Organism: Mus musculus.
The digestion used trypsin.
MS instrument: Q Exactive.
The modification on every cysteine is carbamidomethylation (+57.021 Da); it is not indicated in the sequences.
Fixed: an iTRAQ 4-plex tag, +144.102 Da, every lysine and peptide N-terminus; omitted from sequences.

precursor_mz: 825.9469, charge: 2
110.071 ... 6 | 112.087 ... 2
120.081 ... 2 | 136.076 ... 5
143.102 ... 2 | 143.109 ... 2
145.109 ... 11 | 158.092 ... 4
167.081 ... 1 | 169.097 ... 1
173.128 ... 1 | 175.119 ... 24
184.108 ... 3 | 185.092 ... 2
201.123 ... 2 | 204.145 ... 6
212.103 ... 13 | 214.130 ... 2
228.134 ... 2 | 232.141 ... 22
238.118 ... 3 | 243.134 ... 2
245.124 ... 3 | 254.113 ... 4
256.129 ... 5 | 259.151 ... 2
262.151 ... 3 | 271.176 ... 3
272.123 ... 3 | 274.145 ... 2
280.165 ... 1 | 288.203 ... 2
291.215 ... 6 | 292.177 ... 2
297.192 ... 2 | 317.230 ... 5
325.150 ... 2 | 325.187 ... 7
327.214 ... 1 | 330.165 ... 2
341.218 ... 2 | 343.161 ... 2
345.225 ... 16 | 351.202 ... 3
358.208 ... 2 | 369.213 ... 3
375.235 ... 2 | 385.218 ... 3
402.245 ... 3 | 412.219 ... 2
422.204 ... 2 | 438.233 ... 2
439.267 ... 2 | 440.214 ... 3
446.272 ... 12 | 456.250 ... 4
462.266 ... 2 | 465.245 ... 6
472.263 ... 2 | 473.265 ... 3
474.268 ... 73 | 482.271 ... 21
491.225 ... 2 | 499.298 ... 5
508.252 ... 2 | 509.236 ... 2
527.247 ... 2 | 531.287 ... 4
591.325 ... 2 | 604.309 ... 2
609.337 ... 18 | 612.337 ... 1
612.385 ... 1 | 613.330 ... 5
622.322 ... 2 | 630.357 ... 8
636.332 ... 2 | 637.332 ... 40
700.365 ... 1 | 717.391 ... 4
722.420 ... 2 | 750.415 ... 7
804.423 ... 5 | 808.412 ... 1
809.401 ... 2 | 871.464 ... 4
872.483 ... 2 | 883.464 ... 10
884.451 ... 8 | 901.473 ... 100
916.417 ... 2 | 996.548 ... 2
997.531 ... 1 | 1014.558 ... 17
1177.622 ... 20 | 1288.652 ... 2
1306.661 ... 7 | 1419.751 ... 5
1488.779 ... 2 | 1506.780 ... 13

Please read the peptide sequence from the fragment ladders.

Neutral precursor mass: 1649.879 Da, from m/z 825.9469 at charge 2+.

Start at 19.018 (water plus a proton) and follow the y series from the C-terminus:
y1 175.119: +156.101 = R
y2 262.151: +87.032 = S
y3 375.235: +113.084 = L/I
y4 462.266: +87.031 = S
y6 630.357: +168.091 = possibly A + P (order not shown)
y7 717.391: +87.034 = S
y8 804.423: +87.032 = S
y9 901.473: +97.050 = P
y10 1014.558: +113.085 = L/I
y11 1177.622: +163.064 = Y
y12 1306.661: +129.039 = E
y13 1419.751: +113.090 = L/I
MH+ - last y ion: 231.14 = S with the terminal +144.10

Stepping through the b ions from the N-terminus, beginning from a proton (1.007):
b1 232.141: +231.134 = S with the terminal +144.10
b2 345.225: +113.084 = L/I
b3 474.268: +129.043 = E
b4 637.332: +163.064 = Y
b5 750.415: +113.083 = L/I

Putting the steps together: SLEYLPSS[gap 168.091]SLSR. This is not a full sequence. L is written for L/I.

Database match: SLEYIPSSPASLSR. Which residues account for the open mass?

PA weighs 168.090, for the gap of 168.091.
Peptide mass: 1649.875 Da (calculated).

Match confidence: 99%
Fragment annotation: 901.473 = y9 | 474.268 = b3 | 637.332 = b4 | 175.119 = y1 | 232.141 = b1 | 1177.622 = y11 | 609.337 = a4 | 1014.558 = y10 | 345.225 = b2 | 446.272 = a3 | 145.109 = intact tag | 883.464 = y9-H2O | 884.451 = y9-NH3 | 630.357 = y6 | 750.415 = b5 | 1306.661 = y12 | 204.145 = a1 | 317.230 = a2 | 1419.751 = y13 | 256.129 = internal SPA | 804.423 = y8 | 613.330 = y6-NH3 | 136.076 = immonium Y | 158.092 = y1-NH3 | 717.391 = y7 | 254.113 = internal PSS-H2O | 262.151 = y2 | 369.213 = internal PASL | 238.118 = internal SPA-H2O | 245.124 = y2-NH3 | 272.123 = internal PSS | 440.214 = internal PSSPA | 243.134 = internal LE | 462.266 = y4 | 527.247 = internal PSSPAS | 1288.652 = y12-H2O | 185.092 = internal PS | 722.420 = a5 | 112.087 = immonium R-NH3 | 996.548 = y10-H2O | 201.123 = internal SL | 375.235 = y3 | 343.161 = internal SSPA | 358.208 = y3-NH3 | 173.128 = internal SL-CO | 327.214 = b2-H2O | 700.365 = y7-NH3 | 167.081 = internal PS-H2O | 997.531 = y10-NH3 | 169.097 = internal PA